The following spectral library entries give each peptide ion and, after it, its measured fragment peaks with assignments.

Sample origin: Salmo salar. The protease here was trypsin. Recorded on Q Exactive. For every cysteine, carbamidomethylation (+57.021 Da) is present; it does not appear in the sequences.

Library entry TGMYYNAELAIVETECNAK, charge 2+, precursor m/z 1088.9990
162.752: 15
168.065: 23
179.033: 25
204.087: 40
210.026: 98
266.327: 18
290.116: 80 [b_3]
294.182: 21
299.140: 29
315.133: 19
358.114: 37
405.221: 20
407.227: 23
419.511: 19
446.324: 19
492.226: 48 [y_4]
504.315: 22
701.374: 25
713.271: 28 [b_6-NH3]
722.312: 33 [y_6]
827.165: 23
845.414: 39
851.365: 44 [y_7]
950.422: 95 [y_8]
1063.500: 36 [y_9]
1134.549: 100 [y_10]
1196.655: 32
1209.628: 39
1247.629: 47 [y_11]
1376.661: 85 [y_12]
1630.776: 32
2004.513: 30
Certainty: almost certain, 99%